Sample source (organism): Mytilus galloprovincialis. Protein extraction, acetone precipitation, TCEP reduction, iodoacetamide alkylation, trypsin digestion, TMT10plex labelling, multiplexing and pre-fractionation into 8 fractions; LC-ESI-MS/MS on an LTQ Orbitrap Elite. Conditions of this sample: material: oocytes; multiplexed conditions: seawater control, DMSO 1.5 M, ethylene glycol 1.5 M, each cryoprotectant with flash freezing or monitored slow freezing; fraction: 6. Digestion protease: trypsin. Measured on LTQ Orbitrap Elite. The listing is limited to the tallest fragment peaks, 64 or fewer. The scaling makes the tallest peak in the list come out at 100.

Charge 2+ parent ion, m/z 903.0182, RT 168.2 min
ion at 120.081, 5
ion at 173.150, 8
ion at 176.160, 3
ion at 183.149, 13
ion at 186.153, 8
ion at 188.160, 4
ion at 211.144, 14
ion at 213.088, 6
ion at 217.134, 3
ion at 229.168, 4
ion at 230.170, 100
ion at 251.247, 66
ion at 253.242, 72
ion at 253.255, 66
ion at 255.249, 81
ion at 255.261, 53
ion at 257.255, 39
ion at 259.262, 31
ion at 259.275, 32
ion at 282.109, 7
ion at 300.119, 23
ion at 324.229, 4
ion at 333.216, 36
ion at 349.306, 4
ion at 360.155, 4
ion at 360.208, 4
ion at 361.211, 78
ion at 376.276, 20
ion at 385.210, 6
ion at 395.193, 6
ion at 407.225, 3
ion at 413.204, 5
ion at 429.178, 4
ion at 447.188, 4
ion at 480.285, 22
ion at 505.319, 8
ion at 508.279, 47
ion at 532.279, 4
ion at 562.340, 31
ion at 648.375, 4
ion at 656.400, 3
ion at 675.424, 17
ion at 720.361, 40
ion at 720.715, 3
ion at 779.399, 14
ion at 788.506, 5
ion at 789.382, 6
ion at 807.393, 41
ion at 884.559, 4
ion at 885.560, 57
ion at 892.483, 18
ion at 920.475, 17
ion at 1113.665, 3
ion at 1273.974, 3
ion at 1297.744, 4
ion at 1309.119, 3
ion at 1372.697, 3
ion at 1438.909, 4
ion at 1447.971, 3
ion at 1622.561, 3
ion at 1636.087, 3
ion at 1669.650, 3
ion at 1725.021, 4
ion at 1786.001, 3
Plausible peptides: {"(tmt)-MFPDSIPLIGEK(tmt)": "99%"}
Modifications: a TMT 6/10/11-plex tag on the N-terminus and a TMT 6/10/11-plex tag on K12
Elemental formula: C78[13C]8H139N15[15N]2O22S
Theoretical neutral mass: 1804.0210 Da
Share of listed intensity explained: 51%
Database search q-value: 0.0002
Observed mass: 1804.022 Da
Order taken from the database: P3-D4
Identified fragments: 376.276 y1+ +K(tmt) | 505.319 y2+ +E | 562.340 y3+ +G | 675.424 y4+ +I | 788.506 y5+ +L | 885.560 y6+ +P | 361.211 b1+ +(tmt)-M | 508.279 b2+ +F | 720.361 b4+ +PD | 807.393 b5+ +S | 920.475 b6+ +I | 789.382 b5-H2O+ | 333.216 a1+ | 480.285 a2+ | 779.399 a5+ | 892.483 a6+ | 282.109 PDS-H2O internal | 300.119 PDS internal | 324.229 IPL internal | 360.155 FPD internal | 413.204 PDSI internal | 447.188 FPDS internal | 120.081 Imm-F | 230.170 cleaved tag